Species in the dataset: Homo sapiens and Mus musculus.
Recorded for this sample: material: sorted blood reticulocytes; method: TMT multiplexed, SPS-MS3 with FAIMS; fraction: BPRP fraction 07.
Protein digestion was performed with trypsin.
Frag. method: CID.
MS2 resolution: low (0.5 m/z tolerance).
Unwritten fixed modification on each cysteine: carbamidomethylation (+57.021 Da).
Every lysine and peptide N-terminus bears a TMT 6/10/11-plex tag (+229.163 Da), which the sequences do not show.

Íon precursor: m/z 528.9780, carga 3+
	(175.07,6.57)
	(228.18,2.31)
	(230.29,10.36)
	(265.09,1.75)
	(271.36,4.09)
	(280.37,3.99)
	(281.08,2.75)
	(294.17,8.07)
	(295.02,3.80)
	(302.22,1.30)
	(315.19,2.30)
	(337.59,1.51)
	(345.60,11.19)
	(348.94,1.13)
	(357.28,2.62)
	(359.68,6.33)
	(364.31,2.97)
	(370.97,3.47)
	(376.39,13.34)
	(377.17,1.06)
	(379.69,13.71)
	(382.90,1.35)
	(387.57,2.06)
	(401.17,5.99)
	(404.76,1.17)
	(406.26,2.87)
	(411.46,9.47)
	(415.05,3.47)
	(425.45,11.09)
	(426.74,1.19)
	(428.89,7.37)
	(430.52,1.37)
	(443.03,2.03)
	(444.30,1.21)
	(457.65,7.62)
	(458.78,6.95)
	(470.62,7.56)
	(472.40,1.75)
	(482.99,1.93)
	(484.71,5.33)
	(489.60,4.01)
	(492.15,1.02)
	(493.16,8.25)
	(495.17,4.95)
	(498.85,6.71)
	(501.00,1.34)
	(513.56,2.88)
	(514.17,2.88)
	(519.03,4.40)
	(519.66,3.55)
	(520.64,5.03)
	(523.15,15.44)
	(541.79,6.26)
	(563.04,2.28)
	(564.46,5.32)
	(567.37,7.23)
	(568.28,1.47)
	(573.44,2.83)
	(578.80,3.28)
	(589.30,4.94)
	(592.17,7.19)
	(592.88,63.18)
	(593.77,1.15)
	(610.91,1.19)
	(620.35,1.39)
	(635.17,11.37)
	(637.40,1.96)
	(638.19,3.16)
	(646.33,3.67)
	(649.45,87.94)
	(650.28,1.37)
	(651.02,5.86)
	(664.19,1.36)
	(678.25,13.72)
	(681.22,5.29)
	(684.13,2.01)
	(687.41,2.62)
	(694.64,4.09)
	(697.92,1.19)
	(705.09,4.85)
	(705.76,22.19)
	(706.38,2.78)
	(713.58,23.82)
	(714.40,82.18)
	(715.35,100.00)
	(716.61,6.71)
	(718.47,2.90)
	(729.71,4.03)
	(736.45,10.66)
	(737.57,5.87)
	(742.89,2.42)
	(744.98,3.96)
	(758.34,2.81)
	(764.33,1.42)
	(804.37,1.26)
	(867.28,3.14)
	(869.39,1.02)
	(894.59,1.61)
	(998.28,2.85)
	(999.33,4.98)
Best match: KMMFMGLIR
Confidence: almost certain
PTMs: only the fixed ones | Calculated mass: 1583.9120 Da | Cleavages seen: 7 of 8 | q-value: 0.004 | Source protein: Peroxiredoxin-like 2A (Prxl2a, Q9CYH2) | Residues: 136-144 | Observed mass: 1583.912 Da | Order not shown by the fragments: M5-G6
Matched peaks:
  175.07 y1
  294.17 b1++
  401.17 y3
  425.45 b3++
  523.15 precursor-H2O+++
  589.30 y5
  592.88 b6++
  649.45 b7++
  705.76 b8++
  718.47 b2
  736.45 y6
  737.57 y6 isotope